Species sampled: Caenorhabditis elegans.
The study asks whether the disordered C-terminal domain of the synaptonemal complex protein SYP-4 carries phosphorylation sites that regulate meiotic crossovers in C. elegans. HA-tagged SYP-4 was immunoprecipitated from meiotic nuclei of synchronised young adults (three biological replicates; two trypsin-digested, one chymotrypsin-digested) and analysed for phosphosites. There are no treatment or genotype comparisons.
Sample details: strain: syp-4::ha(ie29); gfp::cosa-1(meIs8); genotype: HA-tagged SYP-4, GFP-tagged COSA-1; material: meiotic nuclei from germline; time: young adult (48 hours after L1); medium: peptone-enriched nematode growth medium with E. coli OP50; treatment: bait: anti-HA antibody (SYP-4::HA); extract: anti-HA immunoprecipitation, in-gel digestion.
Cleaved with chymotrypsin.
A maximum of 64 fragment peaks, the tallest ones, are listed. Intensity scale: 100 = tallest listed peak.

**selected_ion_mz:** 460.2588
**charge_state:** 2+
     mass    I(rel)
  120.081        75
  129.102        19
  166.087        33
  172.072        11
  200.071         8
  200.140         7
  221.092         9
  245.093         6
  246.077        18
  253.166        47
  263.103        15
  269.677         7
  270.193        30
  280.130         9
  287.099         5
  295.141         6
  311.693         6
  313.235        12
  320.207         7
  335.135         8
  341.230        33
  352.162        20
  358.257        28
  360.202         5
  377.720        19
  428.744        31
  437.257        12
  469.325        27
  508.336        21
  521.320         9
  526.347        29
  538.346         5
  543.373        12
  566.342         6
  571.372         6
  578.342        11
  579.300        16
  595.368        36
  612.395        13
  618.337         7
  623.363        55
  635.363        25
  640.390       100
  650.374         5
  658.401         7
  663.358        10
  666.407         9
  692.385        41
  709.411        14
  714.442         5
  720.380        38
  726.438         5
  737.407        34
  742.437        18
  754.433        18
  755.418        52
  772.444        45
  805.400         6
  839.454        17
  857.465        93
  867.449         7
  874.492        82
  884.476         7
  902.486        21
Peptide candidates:
1. LRAKGNNF (99%)
Mods: none; Share of listed intensity explained: 43%; Bond coverage: 6 of 7; Order not fixed by the main ion series: L1-R2
Labelled peaks: {"166.087": "y1", "280.130": "y2", "270.193": "b2", "341.230": "b3", "469.325": "b4", "526.347": "b5", "640.390": "b6", "754.433": "b7", "377.720": "b7²⁺", "263.103": "y2-NH3", "253.166": "b2-NH3", "508.336": "b5-H2O", "623.363": "b6-NH3", "311.693": "b6-H2O²⁺", "737.407": "b7-NH3", "313.235": "a3", "612.395": "a6", "726.438": "a7", "172.072": "int(GN)", "200.140": "int(AK)", "120.081": "F immonium"}